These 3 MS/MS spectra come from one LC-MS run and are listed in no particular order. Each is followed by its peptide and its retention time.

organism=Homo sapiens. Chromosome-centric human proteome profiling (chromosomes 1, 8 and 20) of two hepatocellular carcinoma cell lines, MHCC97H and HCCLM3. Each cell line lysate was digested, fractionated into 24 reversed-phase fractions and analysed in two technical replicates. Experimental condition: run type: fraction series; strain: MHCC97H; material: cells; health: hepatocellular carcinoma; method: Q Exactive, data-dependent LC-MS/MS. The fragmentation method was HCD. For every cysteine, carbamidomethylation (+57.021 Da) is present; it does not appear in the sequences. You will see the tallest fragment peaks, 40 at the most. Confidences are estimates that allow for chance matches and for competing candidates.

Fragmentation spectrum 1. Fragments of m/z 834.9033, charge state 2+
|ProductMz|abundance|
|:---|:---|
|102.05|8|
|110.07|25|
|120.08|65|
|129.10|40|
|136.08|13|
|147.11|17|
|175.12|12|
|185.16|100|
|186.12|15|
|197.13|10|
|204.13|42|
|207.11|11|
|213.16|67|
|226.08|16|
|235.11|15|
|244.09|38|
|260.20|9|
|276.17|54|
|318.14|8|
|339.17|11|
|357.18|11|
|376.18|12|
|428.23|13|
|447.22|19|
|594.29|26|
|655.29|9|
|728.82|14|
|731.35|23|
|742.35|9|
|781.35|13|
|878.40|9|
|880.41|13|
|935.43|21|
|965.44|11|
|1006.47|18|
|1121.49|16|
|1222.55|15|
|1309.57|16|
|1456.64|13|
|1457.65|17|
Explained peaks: 147.11 (y1); 204.13 (y2); 376.18 (y4); 447.22 (y5); 594.29 (y6); 731.35 (y7); 935.43 (y9); 1006.47 (y10); 1121.49 (y11); 1222.55 (y12); 1309.57 (y13); 655.29 (y13²⁺); 1456.64 (y14); 728.82 (y14²⁺); 213.16 (b2); 129.10 (y1-H2O); 186.12 (y2-H2O); 185.16 (a2); 207.11 (int(FS-CO)); 235.11 (int(FS)); 244.09 (int(DAG)); 110.07 (imm(H)); 120.08 (imm(F)); 1457.65 (y14 isotope)
Suggested sequence: LVFSTDAGFHFAGDGK 99%
Retention time: 38.9 min

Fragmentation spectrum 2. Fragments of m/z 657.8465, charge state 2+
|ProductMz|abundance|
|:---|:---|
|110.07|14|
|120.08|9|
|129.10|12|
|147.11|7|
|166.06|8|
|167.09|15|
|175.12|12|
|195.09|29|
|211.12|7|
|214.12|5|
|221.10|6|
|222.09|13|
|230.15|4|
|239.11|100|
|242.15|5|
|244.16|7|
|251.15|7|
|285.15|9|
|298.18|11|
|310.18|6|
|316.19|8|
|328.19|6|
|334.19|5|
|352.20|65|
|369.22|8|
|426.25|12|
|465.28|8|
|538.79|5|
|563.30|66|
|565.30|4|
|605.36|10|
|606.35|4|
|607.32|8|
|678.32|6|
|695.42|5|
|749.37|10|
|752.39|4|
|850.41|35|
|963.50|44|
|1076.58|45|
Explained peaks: 175.12 (y1); 369.22 (y3); 426.25 (y4); 563.30 (y5); 678.32 (y6); 749.37 (y7); 850.41 (y8); 963.50 (y9); 1076.58 (y10); 538.79 (y10²⁺); 607.32 (y11²⁺); 239.11 (b2); 352.20 (b3); 465.28 (b4); 752.39 (b7); 221.10 (b2-H2O); 334.19 (b3-H2O); 211.12 (a2); 167.09 (int(HG-CO)); 195.09 (int(HG)); 251.15 (int(HL)); 110.07 (imm(H))
Suggested sequence: THLLTADHGPPR 99%
Retention time: 20.1 min

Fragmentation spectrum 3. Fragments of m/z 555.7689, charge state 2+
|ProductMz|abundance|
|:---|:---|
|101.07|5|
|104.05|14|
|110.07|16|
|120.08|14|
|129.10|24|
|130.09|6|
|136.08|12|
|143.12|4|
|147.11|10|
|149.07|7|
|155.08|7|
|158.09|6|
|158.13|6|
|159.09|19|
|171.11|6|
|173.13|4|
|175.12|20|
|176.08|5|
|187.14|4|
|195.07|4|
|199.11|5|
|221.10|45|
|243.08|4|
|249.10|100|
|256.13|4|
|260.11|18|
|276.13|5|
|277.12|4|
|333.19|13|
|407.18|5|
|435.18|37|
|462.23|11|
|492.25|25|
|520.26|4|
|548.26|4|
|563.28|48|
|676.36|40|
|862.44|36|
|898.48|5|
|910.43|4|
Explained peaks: 175.12 (y1); 333.19 (y3); 462.23 (y4); 563.28 (y5); 676.36 (y6); 862.44 (y7); 249.10 (b2); 435.18 (b3); 548.26 (b4); 158.09 (y1-NH3); 221.10 (a2); 407.18 (a3); 520.26 (a4); 101.07 (imm(Q)); 110.07 (imm(H)); 159.09 (imm(W))
Suggested sequence: [Gln->pyro-Glu]-QHWLTESAR 99%
Retention time: 29.6 min